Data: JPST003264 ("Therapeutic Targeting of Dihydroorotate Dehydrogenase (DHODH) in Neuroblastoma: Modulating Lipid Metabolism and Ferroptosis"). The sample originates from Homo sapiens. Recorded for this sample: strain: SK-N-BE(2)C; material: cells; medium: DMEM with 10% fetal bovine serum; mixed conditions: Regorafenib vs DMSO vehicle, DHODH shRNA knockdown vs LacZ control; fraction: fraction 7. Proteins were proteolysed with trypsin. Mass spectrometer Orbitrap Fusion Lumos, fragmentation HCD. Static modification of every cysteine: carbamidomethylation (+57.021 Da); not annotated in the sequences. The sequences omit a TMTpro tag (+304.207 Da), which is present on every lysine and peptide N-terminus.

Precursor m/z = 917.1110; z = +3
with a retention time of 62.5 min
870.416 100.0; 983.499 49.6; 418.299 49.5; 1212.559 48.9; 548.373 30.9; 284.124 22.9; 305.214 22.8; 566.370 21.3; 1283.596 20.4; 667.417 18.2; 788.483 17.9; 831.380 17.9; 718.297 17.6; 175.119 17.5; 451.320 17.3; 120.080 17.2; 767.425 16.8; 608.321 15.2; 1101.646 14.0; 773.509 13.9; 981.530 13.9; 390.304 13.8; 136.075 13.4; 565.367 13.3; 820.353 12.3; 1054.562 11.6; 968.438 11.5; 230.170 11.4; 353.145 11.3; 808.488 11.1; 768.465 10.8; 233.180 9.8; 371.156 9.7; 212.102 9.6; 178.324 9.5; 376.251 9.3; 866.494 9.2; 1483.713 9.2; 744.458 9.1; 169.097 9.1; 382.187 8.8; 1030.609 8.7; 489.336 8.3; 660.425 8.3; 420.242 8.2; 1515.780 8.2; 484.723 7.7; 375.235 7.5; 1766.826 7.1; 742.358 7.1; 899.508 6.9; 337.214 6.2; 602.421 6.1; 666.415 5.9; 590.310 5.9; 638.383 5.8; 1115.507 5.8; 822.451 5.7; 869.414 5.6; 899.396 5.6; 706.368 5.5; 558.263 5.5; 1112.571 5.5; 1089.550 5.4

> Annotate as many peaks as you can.
y1 +R = 175.119 | y4 +YYG = 558.263 | y5 +C = 718.297 | y6 +I = 831.380 | y7 +H = 968.438 | y7^2 = 484.723 | y8 +F = 1115.507 | y9 +P = 1212.559 | y10 +A = 1283.596 | y12 +SI = 1483.713 | y12^2 = 742.358 | y15 +PAD = 1766.826 | b1 +D = 420.242 | b3 +ST = 608.321 | b5 +FD = 870.416 | b6 +L = 983.499 | b3-H2O = 590.310 | internal PA = 169.097 | internal PAD = 284.124 | internal PADS = 371.156 | internal PFH = 382.187 | immonium F = 120.080 | immonium Y = 136.075 | intact tag = 305.214

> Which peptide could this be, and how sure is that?
- DSTFDLPADSIAPFHICYYGR | 99%

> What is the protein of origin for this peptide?
Cap-specific mRNA (nucleoside-2'-O-)-methyltransferase 1 (CMTR1, Q8N1G2), residues 778 to 798.